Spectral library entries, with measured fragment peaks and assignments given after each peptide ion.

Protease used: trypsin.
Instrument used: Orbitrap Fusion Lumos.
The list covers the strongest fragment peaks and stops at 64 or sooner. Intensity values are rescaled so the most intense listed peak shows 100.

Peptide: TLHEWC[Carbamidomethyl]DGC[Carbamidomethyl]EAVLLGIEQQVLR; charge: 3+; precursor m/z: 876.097
102.054: 4 "imm. E"; 110.071: 2 "imm. H"; 133.043: 4 "imm. C(cam)"; 143.117: 3 "int AV-CO"; 159.091: 2 "imm. W"; 171.112: 2 "int AV"
175.119: 10 "y1"; 178.190: 3; 199.071: 3; 199.180: 3 "int LL-CO"; 201.086: 2 "int EA"; 213.159: 2 "int VL"
218.059: 2 "int GC[Carbamidomethyl]"; 227.175: 2 "int LL"; 276.065: 2 "int C[Carbamidomethyl]D"; 284.196: 2 "int AVL"; 288.202: 7 "y2"; 290.082: 2 "int C[Carbamidomethyl]E"
333.086: 2 "int C[Carbamidomethyl]DG"; 347.103: 2 "int GC[Carbamidomethyl]E"; 352.198: 4 "b3"; 361.116: 3 "int C[Carbamidomethyl]EA"; 368.155: 2; 387.273: 3 "y3"
481.240: 7 "b4"; 500.206: 3 "b8 2+"; 515.333: 4 "y4"; 626.365: 2 "y5-NH3"; 639.328: 2 "a5"; 643.388: 14 "y5"
657.759: 2; 667.320: 5 "b5"; 729.793: 2 "b12 2+"; 754.420: 2 "y6-H2O"; 765.428: 6; 772.431: 23 "y6"
827.351: 6 "b6"; 878.510: 2; 879.516: 4; 885.515: 18 "y7"; 925.514: 5 "y8-NH3"; 942.377: 6 "b7"
942.538: 100 "y8"; 992.598: 2; 999.392: 10 "b8"; 1016.426: 7; 1036.510: 2; 1055.622: 39 "y9"
1063.643: 2; 1068.420: 10; 1131.437: 5 "a9"; 1145.383: 2; 1149.574: 2; 1159.426: 12 "b9"
1168.703: 23 "y10"; 1197.465: 8; 1260.477: 4 "a10"; 1267.777: 5 "y11"; 1288.469: 26 "b10"; 1331.520: 6 "a11"
1341.505: 6 "b11-H2O"; 1359.505: 44 "b11"; 1458.570: 12 "b12"; 1571.661: 3 "b13"
Probability correct: 99%

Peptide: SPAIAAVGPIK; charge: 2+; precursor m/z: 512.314
129.102: 11 "y1-H2O"; 130.065: 5; 130.086: 3 "y1-NH3"; 132.081: 7; 141.102: 6 "int PA-CO"; 143.118: 5 "int AV-CO"
147.113: 8 "y1"; 155.081: 2 "int GP"; 157.097: 36 "a2"; 157.133: 8 "int AI-CO"; 159.092: 7; 169.097: 15 "int PA"
170.060: 3; 171.112: 2 "int AV"; 175.118: 5; 183.149: 3 "int PI-CO"; 185.092: 38 "b2"; 185.128: 4 "int AI"
187.086: 11; 211.144: 3 "int PI"; 226.118: 2; 230.128: 8; 238.118: 9 "b3-H2O"; 256.129: 69 "b3"
256.163: 3 "int AIA"; 258.123: 6; 264.126: 3; 268.166: 4 "int GPI"; 282.180: 7 "int PAI"; 321.161: 4
322.188: 3; 339.238: 3 "y3-H2O"; 341.217: 13 "a4"; 353.218: 3 "int PAIA"; 357.249: 16 "y3"; 369.211: 8 "b4"
413.225: 3; 414.271: 42 "y4"; 423.239: 8; 440.250: 3 "b5"; 458.186: 5; 473.198: 2
509.307: 2; 537.280: 4; 538.279: 6; 580.344: 2; 584.376: 31 "y6"; 641.318: 5
655.413: 100 "y7"; 698.339: 12; 706.344: 2; 723.356: 3; 724.358: 14; 768.497: 53 "y8"
838.388: 4; 839.382: 6; 839.535: 58 "y9"; 840.383: 10; 908.483: 4; 936.587: 21 "y10"
967.477: 7; 1083.509: 4; 1179.523: 8; 1197.552: 16
Probability correct: 99%